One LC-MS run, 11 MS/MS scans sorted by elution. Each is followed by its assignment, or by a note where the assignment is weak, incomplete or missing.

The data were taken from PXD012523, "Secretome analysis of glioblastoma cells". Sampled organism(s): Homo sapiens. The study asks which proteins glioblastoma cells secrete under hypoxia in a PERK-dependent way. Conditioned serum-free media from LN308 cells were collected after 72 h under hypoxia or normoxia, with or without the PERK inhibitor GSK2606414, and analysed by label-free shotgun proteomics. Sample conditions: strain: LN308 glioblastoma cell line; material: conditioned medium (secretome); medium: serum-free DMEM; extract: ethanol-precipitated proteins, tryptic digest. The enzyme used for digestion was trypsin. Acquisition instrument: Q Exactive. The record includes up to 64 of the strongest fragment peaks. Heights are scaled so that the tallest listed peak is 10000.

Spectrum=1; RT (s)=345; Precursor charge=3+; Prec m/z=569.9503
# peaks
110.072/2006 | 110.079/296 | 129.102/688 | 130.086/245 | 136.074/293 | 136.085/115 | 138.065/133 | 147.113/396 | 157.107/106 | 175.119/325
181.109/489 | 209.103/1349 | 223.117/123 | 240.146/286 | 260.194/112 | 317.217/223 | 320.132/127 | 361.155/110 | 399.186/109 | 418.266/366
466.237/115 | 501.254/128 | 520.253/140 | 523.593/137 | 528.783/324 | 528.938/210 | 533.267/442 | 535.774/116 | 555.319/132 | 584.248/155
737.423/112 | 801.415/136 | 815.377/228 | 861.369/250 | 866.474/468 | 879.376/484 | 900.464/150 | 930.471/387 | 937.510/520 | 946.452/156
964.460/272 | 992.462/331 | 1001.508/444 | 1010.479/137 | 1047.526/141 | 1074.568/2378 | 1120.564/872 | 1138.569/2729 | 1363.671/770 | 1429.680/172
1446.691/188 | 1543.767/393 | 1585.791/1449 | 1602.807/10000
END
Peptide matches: {"[Carbamidomethyl]-RMFGGPGTASRPSSSR": 0.30, "RM[Carbamidomethyl]FGGPGTASRPSSSR": 0.10}
The peaks do not settle the modification site.
Interpreted peaks for the leading candidate: y1-H2O 157.11, y1 175.12, y9-NH3^2 466.24, y5 533.27, y9-H2O 930.47, y14 1363.67, b14-NH3 1429.68, b14 1446.69

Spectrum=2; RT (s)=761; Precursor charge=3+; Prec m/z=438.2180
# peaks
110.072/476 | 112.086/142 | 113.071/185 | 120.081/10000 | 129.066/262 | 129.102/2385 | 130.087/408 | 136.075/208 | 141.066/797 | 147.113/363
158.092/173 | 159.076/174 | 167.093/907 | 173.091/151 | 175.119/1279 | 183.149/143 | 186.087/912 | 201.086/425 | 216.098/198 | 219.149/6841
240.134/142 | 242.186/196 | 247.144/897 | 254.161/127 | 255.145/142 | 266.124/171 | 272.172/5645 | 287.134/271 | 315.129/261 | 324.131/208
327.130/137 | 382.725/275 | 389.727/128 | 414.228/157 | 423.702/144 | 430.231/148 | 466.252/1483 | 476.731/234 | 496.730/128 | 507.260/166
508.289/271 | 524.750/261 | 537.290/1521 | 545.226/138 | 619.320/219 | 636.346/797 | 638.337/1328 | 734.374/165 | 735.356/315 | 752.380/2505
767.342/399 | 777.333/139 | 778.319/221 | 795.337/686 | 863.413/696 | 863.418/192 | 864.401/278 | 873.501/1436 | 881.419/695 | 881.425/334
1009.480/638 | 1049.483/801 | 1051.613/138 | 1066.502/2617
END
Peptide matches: {"FVGGAENTAH[Carbamidomethyl]PR": 0.90}
Interpreted peaks: immonium H 110.07, immonium R-NH3 112.09, immonium F 120.08, internal GA 129.07, y1-NH3 158.09, internal TA 173.09, y1 175.12, internal GGA 186.09, internal AE 201.09, internal NT 216.10, a2 219.15, b2 247.14, y2-H2O 254.16, y2-NH3 255.15, internal AH[Carbamidomethyl] 266.12, y2 272.17, internal NTA 287.13, internal AEN 315.13, y3 466.25, y8^2 476.73, y9-NH3^2 496.73, y10-H2O^2 524.75, y4 537.29, y5 638.34, y6-H2O 734.37, y6-NH3 735.36, y6 752.38, y7-H2O 863.41, y7-NH3 864.40, y7 881.43, y9 1009.48, y10-NH3 1049.48, y10 1066.50

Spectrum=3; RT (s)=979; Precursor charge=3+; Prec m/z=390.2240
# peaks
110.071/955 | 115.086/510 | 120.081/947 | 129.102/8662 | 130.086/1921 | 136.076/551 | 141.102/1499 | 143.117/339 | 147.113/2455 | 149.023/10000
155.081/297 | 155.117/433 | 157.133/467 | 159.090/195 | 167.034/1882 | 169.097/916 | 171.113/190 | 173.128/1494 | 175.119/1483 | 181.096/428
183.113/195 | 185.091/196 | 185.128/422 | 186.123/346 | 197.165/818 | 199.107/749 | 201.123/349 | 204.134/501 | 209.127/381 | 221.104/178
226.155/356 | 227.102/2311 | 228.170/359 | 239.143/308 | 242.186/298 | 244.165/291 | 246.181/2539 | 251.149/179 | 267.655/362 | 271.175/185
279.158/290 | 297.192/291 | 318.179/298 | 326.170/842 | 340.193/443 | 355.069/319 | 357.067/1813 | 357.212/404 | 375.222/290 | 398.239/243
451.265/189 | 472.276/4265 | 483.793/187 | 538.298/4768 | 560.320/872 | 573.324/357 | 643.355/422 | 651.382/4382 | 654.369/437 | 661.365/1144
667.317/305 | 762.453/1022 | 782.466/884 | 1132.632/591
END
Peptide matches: {"[Delta:H(2)C(2)]-AAKPTTTPEVK": 0.80}
Interpreted peaks: y1-H2O 129.10, y1-NH3 130.09, a2 141.10, y1 147.11, b2 169.10, y2-H2O 228.17, b5-H2O^2 239.14, y2 246.18, b3 297.19, internal PEV 326.17, b7-H2O^2 340.19, y3-H2O 357.21, y3 375.22, internal AKPT 398.24, y4 472.28, y5 573.32

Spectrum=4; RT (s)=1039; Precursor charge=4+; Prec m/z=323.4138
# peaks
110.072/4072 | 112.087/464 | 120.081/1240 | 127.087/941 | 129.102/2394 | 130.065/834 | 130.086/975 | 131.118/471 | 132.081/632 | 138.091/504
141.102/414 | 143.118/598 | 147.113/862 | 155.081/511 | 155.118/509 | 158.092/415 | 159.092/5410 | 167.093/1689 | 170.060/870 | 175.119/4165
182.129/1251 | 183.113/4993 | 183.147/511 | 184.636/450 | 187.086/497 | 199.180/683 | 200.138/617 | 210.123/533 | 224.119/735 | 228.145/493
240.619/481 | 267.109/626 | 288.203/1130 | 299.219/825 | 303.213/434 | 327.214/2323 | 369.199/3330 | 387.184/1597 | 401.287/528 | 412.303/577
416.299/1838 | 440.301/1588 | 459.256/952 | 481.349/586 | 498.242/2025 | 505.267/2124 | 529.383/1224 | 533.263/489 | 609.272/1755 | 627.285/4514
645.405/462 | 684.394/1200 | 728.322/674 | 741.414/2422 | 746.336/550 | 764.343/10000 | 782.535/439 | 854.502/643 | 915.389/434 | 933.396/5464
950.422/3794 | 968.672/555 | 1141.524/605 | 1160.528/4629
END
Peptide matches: {"IQVWHEEH[Carbamidomethyl]R": 0.75}
Interpreted peaks: immonium H 110.07, immonium R-NH3 112.09, y1-NH3 158.09, immonium W 159.09, y1 175.12, y3-H2O^2 240.62, internal HE 267.11, y2 369.20, y3 498.24, y4-H2O 609.27, y4 627.29, y5-H2O 746.34, y5 764.34, y6-NH3 933.40, y6 950.42, y8-NH3 1160.53

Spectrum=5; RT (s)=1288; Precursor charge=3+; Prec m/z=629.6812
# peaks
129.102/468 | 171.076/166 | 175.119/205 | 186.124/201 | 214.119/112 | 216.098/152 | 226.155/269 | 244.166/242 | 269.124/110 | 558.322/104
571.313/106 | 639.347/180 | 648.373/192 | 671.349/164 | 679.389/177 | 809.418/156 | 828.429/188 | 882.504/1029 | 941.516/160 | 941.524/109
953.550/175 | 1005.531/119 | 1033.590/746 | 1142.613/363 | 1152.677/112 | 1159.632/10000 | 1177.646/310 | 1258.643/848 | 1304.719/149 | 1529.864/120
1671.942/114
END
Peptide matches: {"[Carbamidomethyl]-ASAAPKPEPVPVQKGEPK": 0.35}
Interpreted peaks: y1-H2O 129.10, b2 216.10, y2-H2O 226.16, y2 244.17, b3-H2O 269.12, y5 558.32, b8 809.42, y8 882.50, b10 1005.53, y12 1304.72, y14 1529.86, y16 1671.94

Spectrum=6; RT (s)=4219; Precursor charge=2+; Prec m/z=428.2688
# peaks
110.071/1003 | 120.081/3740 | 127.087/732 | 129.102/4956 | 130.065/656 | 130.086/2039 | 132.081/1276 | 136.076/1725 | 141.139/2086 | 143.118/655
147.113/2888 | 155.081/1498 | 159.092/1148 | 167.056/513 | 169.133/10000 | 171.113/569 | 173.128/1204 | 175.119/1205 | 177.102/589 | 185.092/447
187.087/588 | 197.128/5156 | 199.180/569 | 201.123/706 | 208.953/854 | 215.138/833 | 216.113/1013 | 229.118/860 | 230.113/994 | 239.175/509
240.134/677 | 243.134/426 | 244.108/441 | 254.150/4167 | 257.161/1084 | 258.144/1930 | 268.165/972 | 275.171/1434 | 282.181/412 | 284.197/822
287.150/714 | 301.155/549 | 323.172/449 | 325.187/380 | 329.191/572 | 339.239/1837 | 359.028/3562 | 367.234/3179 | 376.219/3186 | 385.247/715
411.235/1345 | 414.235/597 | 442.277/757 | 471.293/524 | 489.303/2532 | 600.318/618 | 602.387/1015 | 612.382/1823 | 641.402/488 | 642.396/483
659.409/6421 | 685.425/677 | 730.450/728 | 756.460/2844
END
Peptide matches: {"[Delta:H(2)C(2)]-VAGLLTQK": 0.85}
Interpreted peaks: y1-H2O 129.10, y1-NH3 130.09, internal GL-CO 143.12, y1 147.11, a2 169.13, internal GL 171.11, b2 197.13, internal LT 215.14, internal TQ 230.11, b3 254.15, y2-H2O 257.16, y2-NH3 258.14, y2 275.17, internal GLL 284.20, a4 339.24, b4 367.23, y3 376.22, internal GLLT 385.25, y4-H2O 471.29, y4 489.30, y5 602.39, y6-H2O 641.40, y6 659.41, y7 730.45

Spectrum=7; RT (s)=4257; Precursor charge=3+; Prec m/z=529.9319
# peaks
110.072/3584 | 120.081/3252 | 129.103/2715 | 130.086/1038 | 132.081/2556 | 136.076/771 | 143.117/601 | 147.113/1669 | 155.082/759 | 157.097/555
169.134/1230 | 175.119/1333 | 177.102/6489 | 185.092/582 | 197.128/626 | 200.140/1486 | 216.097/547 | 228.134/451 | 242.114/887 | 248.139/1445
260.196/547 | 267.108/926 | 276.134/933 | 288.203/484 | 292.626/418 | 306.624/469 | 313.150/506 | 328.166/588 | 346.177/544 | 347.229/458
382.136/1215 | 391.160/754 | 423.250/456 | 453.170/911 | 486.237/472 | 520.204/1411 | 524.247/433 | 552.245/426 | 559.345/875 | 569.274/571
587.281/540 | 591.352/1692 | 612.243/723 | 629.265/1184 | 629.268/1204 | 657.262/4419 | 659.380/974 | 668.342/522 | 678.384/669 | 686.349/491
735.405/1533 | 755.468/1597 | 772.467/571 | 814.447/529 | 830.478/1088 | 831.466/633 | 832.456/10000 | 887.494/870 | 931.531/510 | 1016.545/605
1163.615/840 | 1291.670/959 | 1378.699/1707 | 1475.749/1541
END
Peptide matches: {"[Carbamidomethyl]-FADEHVPGSPFTVK": 0.75}
Interpreted peaks: immonium H 110.07, immonium F 120.08, y1-H2O 129.10, y1-NH3 130.09, y1 147.11, internal PG 155.08, internal SP-CO 157.10, internal VP-CO 169.13, a1 177.10, internal SP 185.09, internal VP 197.13, internal PGS 242.11, a2 248.14, internal EH 267.11, b2 276.13, internal PFT-H2O 328.17, internal PFT 346.18, y3 347.23, internal DEH 382.14, b3 391.16, internal ADEH 453.17, internal PGSPF 486.24, b4 520.20, internal PGSPFT 587.28, y5 591.35, a5 629.27, b5 657.26, y6 678.38, y7 735.41, y8-H2O 814.45, y8 832.46, y9 931.53

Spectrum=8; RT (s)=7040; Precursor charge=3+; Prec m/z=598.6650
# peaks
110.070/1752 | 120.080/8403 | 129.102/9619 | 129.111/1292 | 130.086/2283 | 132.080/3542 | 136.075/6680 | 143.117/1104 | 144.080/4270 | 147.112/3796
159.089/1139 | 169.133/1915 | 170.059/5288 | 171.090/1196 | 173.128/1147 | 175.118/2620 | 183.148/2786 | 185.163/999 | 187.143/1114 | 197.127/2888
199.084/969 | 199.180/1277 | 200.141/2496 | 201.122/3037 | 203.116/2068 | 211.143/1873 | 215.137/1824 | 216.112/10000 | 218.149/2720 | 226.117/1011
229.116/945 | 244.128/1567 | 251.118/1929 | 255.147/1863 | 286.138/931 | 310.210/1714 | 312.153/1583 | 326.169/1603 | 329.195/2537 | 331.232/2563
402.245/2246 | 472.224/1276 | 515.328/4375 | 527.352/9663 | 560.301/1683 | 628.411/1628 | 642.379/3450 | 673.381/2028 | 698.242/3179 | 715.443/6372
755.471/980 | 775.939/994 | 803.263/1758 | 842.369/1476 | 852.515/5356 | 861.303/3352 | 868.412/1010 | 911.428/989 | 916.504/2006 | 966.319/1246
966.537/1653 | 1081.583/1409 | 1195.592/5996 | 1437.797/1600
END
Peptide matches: {"[Carbamidomethyl]-WLDLKDNPLDPVLAK": 0.90}
Interpreted peaks: y1-H2O 129.10, y1-NH3 130.09, y1 147.11, immonium W 159.09, y2-NH3 201.12, a1 216.11, y2 218.15, internal PVL 310.21, internal DPV 312.15, internal PLD 326.17, a2 329.20, y3 331.23, y5 527.35, y6 642.38, y14^2 775.94, y8 852.52, y10 1081.58, y13 1437.80

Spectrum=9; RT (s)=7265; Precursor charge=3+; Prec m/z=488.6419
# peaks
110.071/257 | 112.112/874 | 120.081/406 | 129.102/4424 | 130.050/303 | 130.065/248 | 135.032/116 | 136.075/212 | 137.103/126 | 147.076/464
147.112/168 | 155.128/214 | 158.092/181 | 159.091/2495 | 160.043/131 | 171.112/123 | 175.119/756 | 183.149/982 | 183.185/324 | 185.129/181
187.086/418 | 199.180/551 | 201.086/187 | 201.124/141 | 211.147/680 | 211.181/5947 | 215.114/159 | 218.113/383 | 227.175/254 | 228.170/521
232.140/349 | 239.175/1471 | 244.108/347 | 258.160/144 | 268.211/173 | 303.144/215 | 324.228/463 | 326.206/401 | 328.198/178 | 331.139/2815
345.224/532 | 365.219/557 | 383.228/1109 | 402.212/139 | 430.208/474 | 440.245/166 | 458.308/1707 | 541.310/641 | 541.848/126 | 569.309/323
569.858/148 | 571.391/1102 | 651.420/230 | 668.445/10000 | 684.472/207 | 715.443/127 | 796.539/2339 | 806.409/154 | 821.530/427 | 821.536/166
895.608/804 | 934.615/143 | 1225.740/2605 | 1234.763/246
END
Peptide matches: {"[Delta:H(2)C(2)]-LVSGWVKPIIIGR": 0.85}
Interpreted peaks: a1 112.11, y1-NH3 158.09, immonium W 159.09, internal IG 171.11, y1 175.12, internal II-CO 199.18, a2 211.18, y2-NH3 215.11, internal II 227.18, internal VK 228.17, y2 232.14, b2 239.18, internal GW 244.11, internal PII 324.23, b3 326.21, y3-NH3 328.20, internal SGW 331.14, y3 345.22, b4-H2O 365.22, b4 383.23, internal VSGW 430.21, y4 458.31, a5 541.31, b5 569.31, y10^2 569.86, y5 571.39, y6-NH3 651.42, y6 668.45, y7 796.54, y8 895.61, y11 1225.74

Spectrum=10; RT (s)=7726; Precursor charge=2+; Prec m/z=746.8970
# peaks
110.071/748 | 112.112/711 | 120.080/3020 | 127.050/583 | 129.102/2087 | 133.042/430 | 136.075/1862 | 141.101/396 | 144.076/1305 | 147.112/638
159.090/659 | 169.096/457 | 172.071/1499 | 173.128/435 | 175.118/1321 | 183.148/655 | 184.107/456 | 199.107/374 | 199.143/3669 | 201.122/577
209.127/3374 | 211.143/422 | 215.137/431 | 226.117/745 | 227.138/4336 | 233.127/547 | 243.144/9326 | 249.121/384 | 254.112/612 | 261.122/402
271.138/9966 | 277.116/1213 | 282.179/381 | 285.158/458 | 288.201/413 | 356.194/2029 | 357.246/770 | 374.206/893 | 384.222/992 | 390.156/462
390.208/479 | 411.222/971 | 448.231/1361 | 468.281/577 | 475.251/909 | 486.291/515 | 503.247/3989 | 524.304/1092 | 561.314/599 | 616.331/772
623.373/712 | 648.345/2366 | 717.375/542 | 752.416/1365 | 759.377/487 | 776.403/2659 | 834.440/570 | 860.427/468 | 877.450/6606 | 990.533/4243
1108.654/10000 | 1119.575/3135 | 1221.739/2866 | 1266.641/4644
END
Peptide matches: {"[Delta:H(2)C(2)]-ISFELTQSIC[Carbamidomethyl]LR": 0.85}
Interpreted peaks: a1 112.11, immonium F 120.08, immonium C(cam) 133.04, internal SI-CO 173.13, y1 175.12, a2 199.14, internal SI 201.12, b2-H2O 209.13, internal LT 215.14, b2 227.14, internal FE-CO 249.12, internal FE 277.12, y2 288.20, b3-H2O 356.19, b3 374.21, y3 448.23, a4 475.25, b4 503.25, y4 561.31, b5 616.33, y5 648.35, b6 717.38, y6-NH3 759.38, y6 776.40, y7-NH3 860.43, y7 877.45, y8 990.53, y9 1119.58, y10 1266.64

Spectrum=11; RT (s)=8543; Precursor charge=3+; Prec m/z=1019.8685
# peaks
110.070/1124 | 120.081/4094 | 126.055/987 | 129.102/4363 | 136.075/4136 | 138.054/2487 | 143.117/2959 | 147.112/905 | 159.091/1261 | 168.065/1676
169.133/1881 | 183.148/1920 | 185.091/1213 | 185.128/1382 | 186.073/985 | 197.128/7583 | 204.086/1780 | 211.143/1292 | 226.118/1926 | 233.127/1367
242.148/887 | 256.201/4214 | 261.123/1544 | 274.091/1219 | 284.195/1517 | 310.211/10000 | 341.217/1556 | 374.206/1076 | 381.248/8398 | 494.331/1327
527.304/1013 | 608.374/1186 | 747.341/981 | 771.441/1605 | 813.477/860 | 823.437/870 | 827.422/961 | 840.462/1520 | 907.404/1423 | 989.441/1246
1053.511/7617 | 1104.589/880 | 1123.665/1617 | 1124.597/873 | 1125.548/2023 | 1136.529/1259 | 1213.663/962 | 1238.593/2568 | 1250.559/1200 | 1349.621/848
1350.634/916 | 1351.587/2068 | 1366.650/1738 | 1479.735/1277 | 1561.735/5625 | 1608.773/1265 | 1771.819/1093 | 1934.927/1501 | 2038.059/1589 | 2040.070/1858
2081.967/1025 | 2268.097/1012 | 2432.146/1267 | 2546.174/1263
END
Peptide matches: {"[Carbamidomethyl]-LLGWIQNKIPYLPITNFNQNWQDGK": 0.40}
Interpreted peaks: immonium F 120.08, y1-H2O 129.10, immonium Y 136.08, a1 143.12, y1 147.11, immonium W 159.09, a2 256.20, b2 284.20, b3 341.22, internal IPY 374.21, b4 527.30, y6 747.34, y8 989.44, b9 1123.67, y9 1136.53, y10 1250.56, y11 1351.59, y13 1561.74, y16 1934.93